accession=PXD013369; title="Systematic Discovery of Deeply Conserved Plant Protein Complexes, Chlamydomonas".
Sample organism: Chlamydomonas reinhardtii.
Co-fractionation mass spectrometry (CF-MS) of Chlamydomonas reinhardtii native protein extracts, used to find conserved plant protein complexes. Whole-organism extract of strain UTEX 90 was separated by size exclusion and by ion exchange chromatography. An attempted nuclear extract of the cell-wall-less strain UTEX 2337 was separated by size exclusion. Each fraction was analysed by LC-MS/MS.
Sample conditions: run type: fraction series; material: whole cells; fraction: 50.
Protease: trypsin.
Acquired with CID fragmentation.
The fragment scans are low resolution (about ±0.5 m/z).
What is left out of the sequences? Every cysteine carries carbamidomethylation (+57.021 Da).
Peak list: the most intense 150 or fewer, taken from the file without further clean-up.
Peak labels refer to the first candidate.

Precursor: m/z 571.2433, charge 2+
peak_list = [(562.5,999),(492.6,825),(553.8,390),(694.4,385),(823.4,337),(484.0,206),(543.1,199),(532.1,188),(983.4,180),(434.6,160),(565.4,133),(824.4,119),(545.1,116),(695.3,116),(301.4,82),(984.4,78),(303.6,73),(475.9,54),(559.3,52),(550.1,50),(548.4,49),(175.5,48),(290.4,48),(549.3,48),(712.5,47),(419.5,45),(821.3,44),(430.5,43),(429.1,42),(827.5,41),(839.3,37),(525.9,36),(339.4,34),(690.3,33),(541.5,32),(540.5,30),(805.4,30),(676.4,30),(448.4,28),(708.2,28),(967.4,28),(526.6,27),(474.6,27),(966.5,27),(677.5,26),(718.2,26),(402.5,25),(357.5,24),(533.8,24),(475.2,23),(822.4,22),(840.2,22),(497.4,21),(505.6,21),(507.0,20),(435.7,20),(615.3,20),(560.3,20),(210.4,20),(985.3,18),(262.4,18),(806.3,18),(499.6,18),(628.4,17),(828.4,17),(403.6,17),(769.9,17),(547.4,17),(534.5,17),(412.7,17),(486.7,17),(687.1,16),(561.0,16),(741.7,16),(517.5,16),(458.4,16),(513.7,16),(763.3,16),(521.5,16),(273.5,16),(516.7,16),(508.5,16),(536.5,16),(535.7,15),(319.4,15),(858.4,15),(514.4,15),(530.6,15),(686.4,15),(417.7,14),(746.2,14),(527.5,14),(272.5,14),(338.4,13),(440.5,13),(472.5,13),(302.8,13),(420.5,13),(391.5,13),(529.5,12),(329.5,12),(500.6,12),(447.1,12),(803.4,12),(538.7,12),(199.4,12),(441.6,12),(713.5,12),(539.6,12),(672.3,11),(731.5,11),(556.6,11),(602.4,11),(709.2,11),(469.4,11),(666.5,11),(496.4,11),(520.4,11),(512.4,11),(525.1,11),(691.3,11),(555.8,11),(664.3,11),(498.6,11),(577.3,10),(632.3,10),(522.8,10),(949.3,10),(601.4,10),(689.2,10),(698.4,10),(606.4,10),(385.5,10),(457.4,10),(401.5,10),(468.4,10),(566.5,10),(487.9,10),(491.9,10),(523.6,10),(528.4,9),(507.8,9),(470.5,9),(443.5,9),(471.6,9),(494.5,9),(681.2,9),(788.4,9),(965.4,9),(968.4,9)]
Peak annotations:
y3: 434.6
y3 13C: 435.7
b4: 448.4
y7^2: 492.6
y8^2: 543.1
y4-17: 548.4
b5-18: 559.3
b5-18 13C: 560.3
p-18^2: 562.5
y4: 565.4
y4 13C: 566.5
y5-18: 676.4
b6-18: 690.3
b6-18 13C: 691.3
y5: 694.4
y5 13C: 695.3
b6: 708.2
b6 13C: 709.2
y6-18: 805.4
y6-18 13C: 806.3
b7-18: 821.3
b7-18 13C: 822.4
y6: 823.4
y6 13C: 824.4
b7: 839.3
b7 13C: 840.2
y7-17: 966.5
b8: 967.4
b8 13C: 968.4
y7: 983.4
y7 13C: 984.4
Matches: {"GTCEEMMKR": 0.99}
Mass error: -0.5 ppm
Explained intensity: 57%
Cleavage: one end was not made by the enzyme
Residues whose order the peaks leave open: none